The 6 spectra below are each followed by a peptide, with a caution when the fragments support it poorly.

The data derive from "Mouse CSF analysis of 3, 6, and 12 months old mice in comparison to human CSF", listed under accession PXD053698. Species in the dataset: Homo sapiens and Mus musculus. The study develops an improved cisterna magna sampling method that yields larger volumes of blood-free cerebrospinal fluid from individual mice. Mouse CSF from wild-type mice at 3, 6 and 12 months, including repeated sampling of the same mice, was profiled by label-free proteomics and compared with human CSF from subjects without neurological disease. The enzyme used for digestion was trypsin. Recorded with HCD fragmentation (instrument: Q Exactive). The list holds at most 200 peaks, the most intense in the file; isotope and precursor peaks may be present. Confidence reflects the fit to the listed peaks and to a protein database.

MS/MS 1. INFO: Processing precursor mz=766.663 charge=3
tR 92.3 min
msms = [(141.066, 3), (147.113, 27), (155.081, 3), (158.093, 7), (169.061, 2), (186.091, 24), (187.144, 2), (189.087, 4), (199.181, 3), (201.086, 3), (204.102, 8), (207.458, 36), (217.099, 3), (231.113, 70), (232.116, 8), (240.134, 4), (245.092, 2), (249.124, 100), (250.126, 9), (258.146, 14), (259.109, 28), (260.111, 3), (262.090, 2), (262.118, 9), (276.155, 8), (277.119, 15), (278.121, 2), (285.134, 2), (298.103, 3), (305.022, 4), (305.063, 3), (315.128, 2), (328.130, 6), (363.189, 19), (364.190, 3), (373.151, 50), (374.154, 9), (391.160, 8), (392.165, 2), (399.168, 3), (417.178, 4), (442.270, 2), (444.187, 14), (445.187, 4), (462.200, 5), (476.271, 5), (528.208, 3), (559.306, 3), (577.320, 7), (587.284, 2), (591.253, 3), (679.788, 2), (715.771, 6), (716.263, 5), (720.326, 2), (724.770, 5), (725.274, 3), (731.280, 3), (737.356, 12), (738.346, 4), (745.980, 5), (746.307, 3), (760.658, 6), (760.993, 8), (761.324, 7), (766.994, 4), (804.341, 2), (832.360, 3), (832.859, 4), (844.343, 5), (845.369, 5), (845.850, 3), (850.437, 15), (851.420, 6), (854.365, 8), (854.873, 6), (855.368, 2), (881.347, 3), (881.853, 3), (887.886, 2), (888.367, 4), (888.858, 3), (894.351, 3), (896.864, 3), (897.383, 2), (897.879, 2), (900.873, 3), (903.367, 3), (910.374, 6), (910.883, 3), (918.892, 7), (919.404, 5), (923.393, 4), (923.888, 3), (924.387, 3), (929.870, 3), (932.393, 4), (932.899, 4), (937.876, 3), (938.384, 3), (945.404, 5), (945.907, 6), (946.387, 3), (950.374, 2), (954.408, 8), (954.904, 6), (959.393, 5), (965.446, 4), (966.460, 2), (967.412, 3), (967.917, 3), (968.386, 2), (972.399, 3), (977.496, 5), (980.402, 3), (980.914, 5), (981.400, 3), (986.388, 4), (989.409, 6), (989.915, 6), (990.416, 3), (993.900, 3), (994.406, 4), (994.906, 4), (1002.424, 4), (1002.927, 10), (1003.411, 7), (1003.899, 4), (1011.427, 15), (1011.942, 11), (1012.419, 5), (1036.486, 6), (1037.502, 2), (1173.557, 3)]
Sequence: no reliable match

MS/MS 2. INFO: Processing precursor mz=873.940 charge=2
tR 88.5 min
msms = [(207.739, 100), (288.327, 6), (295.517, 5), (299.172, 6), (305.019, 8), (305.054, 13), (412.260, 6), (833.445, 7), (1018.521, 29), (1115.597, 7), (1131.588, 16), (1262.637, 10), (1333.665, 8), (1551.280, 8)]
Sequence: GEVQAMLGQSTEELRV (confidence 90%)
Modifications: none | Elemental formula: C72H123N21O27S | Bond coverage: 5 of 15 | Source protein: Apolipoprotein E (APOE, P02649)
Explained peaks: 833.445 y_7 | 1018.521 y_9 +GQ | 1131.588 y_10 +L | 1262.637 y_11 +M | 1333.665 y_12 +A | 299.172 int. VQA

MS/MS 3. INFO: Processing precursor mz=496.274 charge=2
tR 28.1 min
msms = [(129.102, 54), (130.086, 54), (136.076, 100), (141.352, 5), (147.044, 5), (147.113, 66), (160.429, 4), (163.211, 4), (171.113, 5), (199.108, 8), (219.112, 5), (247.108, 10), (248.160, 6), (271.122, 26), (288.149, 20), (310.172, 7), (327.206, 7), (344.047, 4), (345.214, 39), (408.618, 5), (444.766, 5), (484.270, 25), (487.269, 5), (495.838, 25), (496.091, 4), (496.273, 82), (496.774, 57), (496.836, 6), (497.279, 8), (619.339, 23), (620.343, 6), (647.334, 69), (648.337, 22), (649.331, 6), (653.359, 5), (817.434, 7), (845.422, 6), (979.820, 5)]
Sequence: MRPVYPTK (confidence 99%)
Modifications: none | Elemental formula: C45H74N12O11S | Bond coverage: 5 of 7
Explained peaks: 147.113 y_1 +K | 248.160 y_2 +T | 345.214 y_3 +P | 288.149 b_2 +MR | 484.270 b_4 +PV | 647.334 b_5 +Y | 129.102 y_1-H2O | 130.086 y_1-NH3 | 327.206 y_3-H2O | 271.122 b_2-NH3 | 619.339 a_5 | 487.269 precursor-H2O^2 | 496.273 precursor^2 | 171.113 int. PT-CO | 199.108 int. PT | 136.076 immonium Y | 496.774 precursor^2 isotope | 497.279 precursor^2 2nd isotope | 620.343 a_5 isotope | 648.337 b_5 isotope

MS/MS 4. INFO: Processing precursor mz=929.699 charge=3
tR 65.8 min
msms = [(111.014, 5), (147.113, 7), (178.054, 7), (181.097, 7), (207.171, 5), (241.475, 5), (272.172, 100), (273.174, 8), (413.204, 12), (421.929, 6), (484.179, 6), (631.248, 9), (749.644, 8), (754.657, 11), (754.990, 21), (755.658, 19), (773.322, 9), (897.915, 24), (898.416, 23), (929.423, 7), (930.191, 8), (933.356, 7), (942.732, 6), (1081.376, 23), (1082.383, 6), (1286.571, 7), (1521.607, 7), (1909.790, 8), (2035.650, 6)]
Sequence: RM[Oxidation]VC[Carbamidomethyl]DC[Carbamidomethyl]ENPTVDLSC[Carbamidomethyl]C[Carbamidomethyl]PEC[Carbamidomethyl]DPR isolated at M+1 (confidence 60%)
Explained peaks: 272.172 y_2 +PR | 773.322 y_6 | 933.356 y_7 +C[Carbamidomethyl] | 484.179 b_7^2 | 1081.376 b_8 +N | 631.248 b_10-H2O^2 | 413.204 int. PTVD | 273.174 y_2 isotope | 1082.383 b_8 isotope

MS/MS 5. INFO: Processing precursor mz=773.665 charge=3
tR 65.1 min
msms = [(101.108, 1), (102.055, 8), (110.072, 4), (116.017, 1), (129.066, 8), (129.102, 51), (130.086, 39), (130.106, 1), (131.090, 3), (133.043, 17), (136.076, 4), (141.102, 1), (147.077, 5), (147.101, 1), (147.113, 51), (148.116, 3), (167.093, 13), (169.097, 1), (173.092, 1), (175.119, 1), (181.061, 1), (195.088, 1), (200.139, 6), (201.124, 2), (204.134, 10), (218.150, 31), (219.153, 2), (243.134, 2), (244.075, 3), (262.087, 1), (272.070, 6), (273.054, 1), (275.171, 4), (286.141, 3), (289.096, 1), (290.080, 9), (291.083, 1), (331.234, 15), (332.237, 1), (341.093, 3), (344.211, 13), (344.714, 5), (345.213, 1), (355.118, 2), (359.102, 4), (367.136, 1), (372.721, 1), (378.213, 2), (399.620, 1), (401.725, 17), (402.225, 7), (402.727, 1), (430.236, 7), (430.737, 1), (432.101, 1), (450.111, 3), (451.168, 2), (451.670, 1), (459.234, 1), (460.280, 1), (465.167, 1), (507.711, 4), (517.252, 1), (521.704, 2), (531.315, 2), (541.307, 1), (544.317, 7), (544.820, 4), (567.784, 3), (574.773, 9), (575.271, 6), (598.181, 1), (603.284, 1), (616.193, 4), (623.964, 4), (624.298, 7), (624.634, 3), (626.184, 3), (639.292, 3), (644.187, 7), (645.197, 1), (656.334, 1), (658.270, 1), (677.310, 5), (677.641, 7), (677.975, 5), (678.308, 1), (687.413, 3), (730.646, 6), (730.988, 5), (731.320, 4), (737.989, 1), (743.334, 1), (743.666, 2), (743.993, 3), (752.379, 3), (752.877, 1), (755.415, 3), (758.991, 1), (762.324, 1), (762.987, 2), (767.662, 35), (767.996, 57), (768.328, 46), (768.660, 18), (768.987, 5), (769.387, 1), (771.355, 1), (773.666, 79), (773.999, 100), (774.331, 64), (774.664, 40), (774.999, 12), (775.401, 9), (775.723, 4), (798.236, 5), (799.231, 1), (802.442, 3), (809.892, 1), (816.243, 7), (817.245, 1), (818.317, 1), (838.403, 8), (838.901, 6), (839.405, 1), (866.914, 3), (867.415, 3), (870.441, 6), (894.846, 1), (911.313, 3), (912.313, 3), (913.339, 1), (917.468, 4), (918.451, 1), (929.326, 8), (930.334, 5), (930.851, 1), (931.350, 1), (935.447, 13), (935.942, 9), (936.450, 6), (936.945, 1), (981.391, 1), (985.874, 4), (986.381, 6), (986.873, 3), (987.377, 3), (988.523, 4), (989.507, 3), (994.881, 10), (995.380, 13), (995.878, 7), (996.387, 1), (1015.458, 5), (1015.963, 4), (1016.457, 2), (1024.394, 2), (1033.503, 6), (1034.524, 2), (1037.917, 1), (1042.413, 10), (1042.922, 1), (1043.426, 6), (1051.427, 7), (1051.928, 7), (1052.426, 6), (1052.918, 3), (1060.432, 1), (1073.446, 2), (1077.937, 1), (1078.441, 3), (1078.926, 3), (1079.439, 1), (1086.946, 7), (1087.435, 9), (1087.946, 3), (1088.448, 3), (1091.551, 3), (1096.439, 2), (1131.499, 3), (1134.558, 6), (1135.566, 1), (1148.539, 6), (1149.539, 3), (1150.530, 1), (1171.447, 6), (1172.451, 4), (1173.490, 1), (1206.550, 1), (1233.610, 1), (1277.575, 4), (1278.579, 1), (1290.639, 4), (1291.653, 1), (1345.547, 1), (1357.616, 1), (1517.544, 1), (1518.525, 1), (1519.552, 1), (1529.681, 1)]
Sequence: EC[Carbamidomethyl]C[Carbamidomethyl]HGD[Carbamidomethyl]LLEC[Carbamidomethyl]ADDRAELAK (confidence 40%) or EC[Carbamidomethyl]C[Carbamidomethyl]H[Carbamidomethyl]GDLLEC[Carbamidomethyl]ADDRAELAK (confidence 35%)
These differ only in where the modification sits.
Explained peaks, taking the likeliest candidate: 147.113 y_1 +K | 218.150 y_2 +A | 331.234 y_3 +L | 460.280 y_4 +E | 531.315 y_5 +A | 687.413 y_6 +R | 344.211 y_6^2 | 802.442 y_7 +D | 401.725 y_7^2 | 917.468 y_8 +D | 459.234 y_8^2 | 1148.539 y_10 +C[Carbamidomethyl]A | 574.773 y_10^2 | 1277.575 y_11 +E | 639.292 y_11^2 | 752.379 y_13^2 +LL | 838.403 y_14^2 +D[Carbamidomethyl] | 866.914 y_15^2 +G | 935.447 y_16^2 +H | 623.964 y_16^3 | 1015.458 y_17^2 +C[Carbamidomethyl] | 677.310 y_17^3 | 290.080 b_2 +EC[Carbamidomethyl] | 450.111 b_3 +C[Carbamidomethyl] | 644.187 b_5 +HG | 816.243 b_6 +D[Carbamidomethyl] | 929.326 b_7 +L | 465.167 b_7^2 | 1042.413 b_8 +L | 521.704 b_8^2 | 1171.447 b_9 +E | 1517.544 b_12 +C[Carbamidomethyl]AD | 894.846 b_14^2 +DR | 994.881 b_16^2 +AE | 1051.427 b_17^2 +L | 1086.946 b_18^2 +A | 129.102 y_1-H2O | 130.086 y_1-NH3 | 200.139 y_2-H2O | 201.124 y_2-NH3 | 272.070 b_2-H2O | 432.101 b_3-H2O | 626.184 b_5-H2O | 798.236 b_6-H2O | 399.620 b_6-H2O^2 | 911.313 b_7-H2O | 1024.394 b_8-H2O | 985.874 b_16-H2O^2 | 1077.937 b_18-H2O^2 | 102.055 a_1 | 262.087 a_2 | 616.193 a_5 | 767.662 precursor-H2O^3 | 767.996 precursor-NH3^3 | 773.666 precursor^3 | 167.093 int. HG-CO | 195.088 int. HG | 243.134 int. LE | 286.141 int. D[Carbamidomethyl]L | 355.118 int. C[Carbamidomethyl]HG | 367.136 int. HGD[Carbamidomethyl] | 101.108 immonium K | 110.072 immonium H | 133.043 immonium C(cam) | 130.106 y_1-H2O isotope | 131.090 y_1-NH3 isotope | 148.116 y_1 isotope | 219.153 y_2 isotope | 291.083 b_2 isotope | 332.237 y_3 isotope | 344.714 y_6^2 isotope | 345.213 y_6^2 2nd isotope | 402.225 y_7^2 isotope | 402.727 y_7^2 2nd isotope | 575.271 y_10^2 isotope | 624.298 y_16^3 isotope | 624.634 y_16^3 2nd isotope | 677.641 y_17^3 isotope | 677.975 y_17^3 2nd isotope | 678.308 y_17^3 3rd isotope | 752.877 y_13^2 isotope | 768.328 precursor-NH3^3 isotope | 768.660 precursor-NH3^3 2nd isotope | 773.999 precursor^3 isotope | 774.331 precursor^3 2nd isotope | 774.664 precursor^3 3rd isotope | 817.245 b_6 isotope | 838.901 y_14^2 isotope | 839.405 y_14^2 2nd isotope | 867.415 y_15^2 isotope | 912.313 b_7-H2O isotope | 930.334 b_7 isotope | 935.942 y_16^2 isotope | 936.450 y_16^2 2nd isotope | 936.945 y_16^2 3rd isotope | 986.381 b_16-H2O^2 isotope | 995.380 b_16^2 isotope | 995.878 b_16^2 2nd isotope | 996.387 b_16^2 3rd isotope | 1015.963 y_17^2 isotope | 1016.457 y_17^2 2nd isotope | 1051.928 b_17^2 isotope | 1052.426 b_17^2 2nd isotope | 1078.441 b_18-H2O^2 isotope | 1149.539 y_10 isotope | 1172.451 b_9 isotope | 1278.579 y_11 isotope

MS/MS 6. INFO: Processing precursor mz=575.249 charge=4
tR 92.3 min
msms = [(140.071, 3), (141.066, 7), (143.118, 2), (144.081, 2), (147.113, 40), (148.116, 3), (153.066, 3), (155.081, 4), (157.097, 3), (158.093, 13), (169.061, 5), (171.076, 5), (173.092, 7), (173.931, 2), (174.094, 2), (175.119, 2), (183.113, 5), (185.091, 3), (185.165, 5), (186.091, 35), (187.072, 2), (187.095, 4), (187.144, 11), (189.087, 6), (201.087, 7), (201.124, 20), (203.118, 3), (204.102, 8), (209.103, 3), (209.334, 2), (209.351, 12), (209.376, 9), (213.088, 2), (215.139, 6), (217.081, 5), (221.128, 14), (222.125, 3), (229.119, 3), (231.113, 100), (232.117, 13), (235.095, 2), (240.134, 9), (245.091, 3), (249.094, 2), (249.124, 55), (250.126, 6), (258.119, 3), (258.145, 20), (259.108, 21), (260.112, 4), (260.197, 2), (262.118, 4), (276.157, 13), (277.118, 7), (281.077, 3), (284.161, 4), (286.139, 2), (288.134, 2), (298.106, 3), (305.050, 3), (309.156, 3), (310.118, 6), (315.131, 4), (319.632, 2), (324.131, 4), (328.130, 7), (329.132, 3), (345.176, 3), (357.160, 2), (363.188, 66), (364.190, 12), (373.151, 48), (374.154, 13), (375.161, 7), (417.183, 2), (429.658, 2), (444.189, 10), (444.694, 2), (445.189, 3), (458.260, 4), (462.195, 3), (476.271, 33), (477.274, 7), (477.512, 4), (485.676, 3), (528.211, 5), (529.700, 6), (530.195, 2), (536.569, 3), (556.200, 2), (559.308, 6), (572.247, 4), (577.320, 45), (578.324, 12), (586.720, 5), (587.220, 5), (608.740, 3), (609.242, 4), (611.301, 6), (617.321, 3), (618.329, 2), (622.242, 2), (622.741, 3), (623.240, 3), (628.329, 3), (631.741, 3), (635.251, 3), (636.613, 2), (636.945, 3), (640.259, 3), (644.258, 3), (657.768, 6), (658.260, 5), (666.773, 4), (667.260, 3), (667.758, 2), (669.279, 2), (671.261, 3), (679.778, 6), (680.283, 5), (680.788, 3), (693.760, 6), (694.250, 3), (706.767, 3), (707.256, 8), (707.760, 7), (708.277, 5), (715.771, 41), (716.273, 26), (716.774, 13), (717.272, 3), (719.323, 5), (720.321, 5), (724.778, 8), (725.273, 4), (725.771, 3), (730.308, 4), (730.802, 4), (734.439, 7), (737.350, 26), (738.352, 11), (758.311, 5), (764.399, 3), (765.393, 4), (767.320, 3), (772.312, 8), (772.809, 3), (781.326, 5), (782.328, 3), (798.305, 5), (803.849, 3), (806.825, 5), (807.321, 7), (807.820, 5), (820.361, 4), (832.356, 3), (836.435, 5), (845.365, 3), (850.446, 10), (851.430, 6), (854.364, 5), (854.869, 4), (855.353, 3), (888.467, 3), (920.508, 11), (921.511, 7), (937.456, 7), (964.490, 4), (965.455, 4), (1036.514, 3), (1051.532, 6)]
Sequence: unidentified